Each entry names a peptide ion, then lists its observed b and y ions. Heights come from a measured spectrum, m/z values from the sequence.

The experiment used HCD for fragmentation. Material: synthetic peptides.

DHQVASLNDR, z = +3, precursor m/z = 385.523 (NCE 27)
175.119, 330 = y1
240.614, 10 = b4^2
253.093, 350 = b2
259.140, 40 = y4^2
276.132, 20 = b5^2
290.146, 120 = y2
302.656, 20 = y5^2
319.648, 40 = b6^2
381.152, 689 = b3
404.189, 999 = y3
480.220, 679 = b4
517.273, 300 = y4
551.257, 200 = b5
604.305, 849 = y5
638.289, 140 = b6
675.342, 60 = y6

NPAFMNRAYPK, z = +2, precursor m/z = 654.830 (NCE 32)
147.113, 120 = y1
212.103, 420 = b2
244.166, 999 = y2
283.140, 240 = b3
407.229, 60 = y3
416.200, 40 = b7^2
430.208, 70 = b4
451.719, 80 = b8^2
478.266, 20 = y4
513.763, 60 = y8^2
533.250, 40 = b9^2
549.282, 140 = y9^2
561.249, 10 = b5
581.777, 20 = b10^2
597.808, 569 = y10^2
634.367, 30 = y5
748.410, 120 = y6
831.393, 30 = b7
879.451, 320 = y7
902.430, 130 = b8
1026.519, 589 = y8
1065.493, 739 = b9
1097.556, 230 = y9

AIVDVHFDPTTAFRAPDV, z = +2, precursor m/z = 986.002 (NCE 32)
185.128, 180 = b2
284.197, 50 = b3
330.166, 50 = y3
399.224, 270 = b4
401.203, 10 = y4
498.292, 90 = b5
557.304, 30 = y5
635.351, 180 = b6
704.373, 40 = y6
737.360, 250 = y13^2
775.410, 40 = y7
782.420, 80 = b7
785.904, 40 = b14^2
786.894, 90 = y14^2
821.423, 20 = b15^2
844.407, 50 = y15^2
876.457, 30 = y8
893.942, 50 = y16^2
897.446, 180 = b8
927.463, 60 = b17^2
977.505, 40 = y9
1074.558, 999 = y10
1189.585, 270 = y11
1336.653, 280 = y12
1473.712, 170 = y13
1572.781, 30 = y14
1687.807, 20 = y15

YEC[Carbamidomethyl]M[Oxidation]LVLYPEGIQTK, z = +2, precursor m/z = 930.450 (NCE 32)
147.113, 20 = y1
248.160, 70 = y2
293.113, 100 = b2
376.219, 180 = y3
453.144, 180 = b3
489.303, 50 = y4
546.325, 190 = y5
600.179, 90 = b4
675.367, 40 = y6
713.263, 100 = b5
772.420, 999 = y7
812.332, 60 = b6
925.416, 30 = b7
935.483, 480 = y8
1048.567, 400 = y9
1088.479, 10 = b8
1147.636, 200 = y10
1260.720, 80 = y11
1407.755, 20 = y12

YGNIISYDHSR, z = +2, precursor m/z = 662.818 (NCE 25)
175.119, 20 = y1
221.092, 70 = b2
262.151, 50 = y2
335.135, 619 = b3
399.210, 150 = y3
439.212, 30 = y7^2
448.219, 360 = b4
495.754, 50 = y8^2
514.237, 110 = y4
552.775, 160 = y9^2
561.303, 130 = b5
581.286, 160 = y10^2
648.335, 20 = b6
677.300, 210 = y5
764.332, 999 = y6
877.416, 919 = y7
926.425, 20 = b8
990.500, 110 = y8
1063.484, 20 = b9
1104.543, 20 = y9
1150.516, 10 = b10
1161.565, 30 = y10

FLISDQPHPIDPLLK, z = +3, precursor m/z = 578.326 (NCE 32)
147.113, 210 = y1
260.197, 260 = y2
261.160, 609 = b2
373.281, 30 = y3
374.244, 20 = b3
398.252, 20 = y7^2
466.782, 50 = y8^2
470.334, 999 = y4
515.308, 120 = y9^2
579.338, 50 = y10^2
585.361, 40 = y5
636.851, 90 = y11^2
680.367, 490 = y12^2
698.445, 10 = y6
736.909, 719 = y13^2
793.451, 80 = y14^2
795.497, 450 = y7
932.556, 70 = y8
1029.609, 220 = y9
1359.727, 10 = y12

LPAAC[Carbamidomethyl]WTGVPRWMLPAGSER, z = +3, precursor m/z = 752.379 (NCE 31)
175.119, 139 = y1
211.144, 267 = b2
282.181, 163 = b3
308.656, 46 = y6^2
353.218, 81 = b4
448.215, 23 = y4
513.249, 46 = b5
519.252, 23 = y5
601.809, 12 = y10^2
616.305, 197 = y6
650.335, 314 = y11^2
699.328, 12 = b6
699.869, 58 = y12^2
728.380, 349 = y13^2
729.389, 128 = y7
763.873, 35 = b13^2
778.904, 511 = y14^2
860.429, 23 = y8
871.943, 604 = y15^2
951.959, 697 = y16^2
956.466, 23 = b9
987.477, 895 = y17^2
1022.996, 999 = y18^2
1046.509, 46 = y9
1071.522, 279 = y19^2

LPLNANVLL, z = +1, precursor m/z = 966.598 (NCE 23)
211.144, 10 = b2
438.271, 90 = b4
509.308, 180 = b5
623.351, 210 = b6
643.377, 50 = y6
722.420, 999 = b7
756.461, 30 = y7
835.504, 629 = b8
853.514, 90 = y8

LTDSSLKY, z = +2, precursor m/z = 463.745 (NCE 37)
182.081, 150 = y1
215.139, 290 = b2
310.176, 999 = y2
330.166, 40 = b3
423.260, 110 = y3
504.230, 70 = b5
510.292, 70 = y4
597.324, 150 = y5
712.351, 160 = y6
813.399, 190 = y7